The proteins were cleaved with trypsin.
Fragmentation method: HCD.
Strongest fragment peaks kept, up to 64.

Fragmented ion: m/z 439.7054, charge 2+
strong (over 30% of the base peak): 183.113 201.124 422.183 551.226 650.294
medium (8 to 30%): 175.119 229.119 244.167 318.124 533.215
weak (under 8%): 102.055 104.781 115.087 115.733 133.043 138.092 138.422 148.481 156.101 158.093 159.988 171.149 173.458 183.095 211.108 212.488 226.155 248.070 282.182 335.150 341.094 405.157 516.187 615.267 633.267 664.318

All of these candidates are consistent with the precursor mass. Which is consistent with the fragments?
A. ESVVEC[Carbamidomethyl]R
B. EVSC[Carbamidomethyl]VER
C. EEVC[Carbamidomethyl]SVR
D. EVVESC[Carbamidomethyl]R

D, which is EVVESC[Carbamidomethyl]R.

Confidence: 0.99
Labelled peaks:
a_1: 102.055
imm(C(cam)): 133.043
y_1-17: 158.093
y_1: 175.119
a_2: 201.124
b_2-18: 211.108
b_2: 229.119
internal SC[Carbamidomethyl]: 248.070
y_2-17: 318.124
y_2: 335.150
y_3-17: 405.157
y_3: 422.183
y_4-18: 533.215
y_4: 551.226
y_5-17: 633.267
y_5: 650.294